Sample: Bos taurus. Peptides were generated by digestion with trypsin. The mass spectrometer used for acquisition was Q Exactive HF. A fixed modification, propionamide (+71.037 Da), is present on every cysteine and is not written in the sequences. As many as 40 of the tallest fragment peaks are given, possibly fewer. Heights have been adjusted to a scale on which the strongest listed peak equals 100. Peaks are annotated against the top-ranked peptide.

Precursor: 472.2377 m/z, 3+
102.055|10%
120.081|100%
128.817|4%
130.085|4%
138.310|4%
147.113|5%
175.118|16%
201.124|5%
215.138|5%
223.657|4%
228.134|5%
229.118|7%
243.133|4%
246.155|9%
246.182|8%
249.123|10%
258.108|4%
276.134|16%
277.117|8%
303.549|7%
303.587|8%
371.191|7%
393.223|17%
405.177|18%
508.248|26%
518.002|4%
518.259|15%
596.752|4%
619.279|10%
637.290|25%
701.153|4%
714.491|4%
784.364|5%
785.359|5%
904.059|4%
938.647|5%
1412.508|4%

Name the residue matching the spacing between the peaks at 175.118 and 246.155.
Gap: 71.037 | Match: alanine (A) | Residue mass: 71.037

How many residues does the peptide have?
Residues: 11.

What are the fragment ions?
120.081 imm. F; 508.248 y4; 637.290 y5; 405.177 b3; 393.223 y3; 175.118 y1; 276.134 b2; 518.259 b4; 102.055 imm. E; 249.123 FE-CO internal; 619.279 y5-H2O; 246.155 y2; 277.117 FE internal; 371.191 QEL internal; 215.138 EL-CO internal; 784.364 y6; 243.133 EL internal; 258.108 QE internal

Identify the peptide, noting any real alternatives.
FQELIFEDFAR
Conf.: very high, 99%

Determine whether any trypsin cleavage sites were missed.
No missed cleavages.

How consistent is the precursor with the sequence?
The calculated value is m/z 472.2382, and the resulting error is -1.1 ppm.

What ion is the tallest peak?
m/z 120.081 is labelled imm. F, which refers to the immonium ion of phenylalanine.